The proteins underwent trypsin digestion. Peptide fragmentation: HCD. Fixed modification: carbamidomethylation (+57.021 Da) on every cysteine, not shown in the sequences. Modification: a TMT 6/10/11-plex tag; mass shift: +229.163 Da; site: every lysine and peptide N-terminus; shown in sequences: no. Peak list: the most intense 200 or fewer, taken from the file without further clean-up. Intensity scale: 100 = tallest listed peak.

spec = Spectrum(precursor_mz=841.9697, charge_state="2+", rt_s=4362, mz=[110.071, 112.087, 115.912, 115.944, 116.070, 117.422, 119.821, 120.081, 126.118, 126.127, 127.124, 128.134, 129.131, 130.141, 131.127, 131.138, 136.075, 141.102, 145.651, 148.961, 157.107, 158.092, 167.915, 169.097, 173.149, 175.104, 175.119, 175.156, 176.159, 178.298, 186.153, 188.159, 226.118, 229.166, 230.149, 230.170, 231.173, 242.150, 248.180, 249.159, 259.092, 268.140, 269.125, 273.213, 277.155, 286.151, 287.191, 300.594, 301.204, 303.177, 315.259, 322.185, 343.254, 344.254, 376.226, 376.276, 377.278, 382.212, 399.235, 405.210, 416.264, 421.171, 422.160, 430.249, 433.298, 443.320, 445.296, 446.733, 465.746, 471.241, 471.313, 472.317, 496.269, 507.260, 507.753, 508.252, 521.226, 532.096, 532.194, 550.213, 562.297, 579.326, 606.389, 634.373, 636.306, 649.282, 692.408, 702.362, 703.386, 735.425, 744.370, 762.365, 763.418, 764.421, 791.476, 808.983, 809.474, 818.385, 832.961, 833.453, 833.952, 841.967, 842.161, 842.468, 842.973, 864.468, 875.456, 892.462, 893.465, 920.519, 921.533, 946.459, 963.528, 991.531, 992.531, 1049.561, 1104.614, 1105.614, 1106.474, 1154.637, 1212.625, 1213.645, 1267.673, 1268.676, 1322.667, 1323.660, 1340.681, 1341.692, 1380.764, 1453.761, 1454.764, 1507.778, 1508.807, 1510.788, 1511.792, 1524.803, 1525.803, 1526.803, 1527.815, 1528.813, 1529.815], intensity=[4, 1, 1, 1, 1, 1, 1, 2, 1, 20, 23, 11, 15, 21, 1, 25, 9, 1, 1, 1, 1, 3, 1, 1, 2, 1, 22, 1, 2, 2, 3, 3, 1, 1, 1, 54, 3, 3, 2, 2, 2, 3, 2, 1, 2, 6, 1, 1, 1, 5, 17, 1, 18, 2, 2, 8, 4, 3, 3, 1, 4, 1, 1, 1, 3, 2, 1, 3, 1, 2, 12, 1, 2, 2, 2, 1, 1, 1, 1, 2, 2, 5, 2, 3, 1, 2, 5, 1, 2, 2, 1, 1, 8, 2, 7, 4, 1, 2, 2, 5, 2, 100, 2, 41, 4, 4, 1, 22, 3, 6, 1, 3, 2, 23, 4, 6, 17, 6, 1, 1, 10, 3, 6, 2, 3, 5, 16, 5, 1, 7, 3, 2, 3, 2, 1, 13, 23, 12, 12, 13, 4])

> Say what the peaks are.
112.087: immonium R-NH3, 126.118: tag reporter, 126.127: tag reporter, 127.124: tag reporter, 128.134: tag reporter, 129.131: tag reporter, 130.141: tag reporter, 131.138: tag reporter, 136.075: immonium Y, 157.107: y1-H2O, 158.092: y1-NH3, 175.119: y1, 230.170: cleaved tag, 231.173: cleaved tag M+1, 242.150: internal IQ, 249.159: internal LY-CO, 259.092: internal EE, 277.155: internal LY, 286.151: y2-NH3, 303.177: y2, 315.259: a1, 343.254: b1, 376.226: internal VLY, 399.235: y3-NH3, 405.210: internal YIQ, 416.264: y3, 421.171: internal QYE, 443.320: a2, 471.241: internal EEVL, 471.313: b2, 472.317: b2 M+1, 521.226: internal YEEV, 550.213: internal QYEE, 562.297: y4-NH3, 579.326: y4, 634.373: b3, 692.408: y5, 735.425: a4, 763.418: b4, 764.421: b4 M+1, 791.476: y6, 832.961: precursor-H2O++, 833.453: precursor-NH3++, 833.952: precursor-NH3++ M+1, 841.967: precursor++, 842.468: precursor++ M+1, 842.973: precursor++ M+2, 864.468: a5, 892.462: b5, 893.465: b5 M+1, 920.519: y7, 963.528: a6, 991.531: b6, 992.531: b6 M+1, 1049.561: y8, 1104.614: b7, 1105.614: b7 M+1, 1212.625: y9, 1267.673: b8, 1268.676: b8 M+1, 1322.667: y10-H2O, 1323.660: y10-NH3, 1340.681: y10, 1341.692: y10 M+1, 1380.764: b9, 1508.807: b10

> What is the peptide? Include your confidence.
IQYEEVLYIQR (firm, 99%)

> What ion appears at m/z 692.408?
The signal at m/z 692.408 corresponds to y5, namely the last 5 residues (LYIQR), charge 1+.

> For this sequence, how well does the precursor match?
The calculated m/z comes out at 841.9694, for an error of +0.4 ppm.

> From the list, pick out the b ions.
b1, b2, b3, b4, b5, b6, b7, b8, b9 and b10.

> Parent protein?
ATPase family AAA domain-containing protein 2B (ATAD2B, Q9ULI0, Homo sapiens), residues 887 to 897; it is shared, with other genes numbering 1.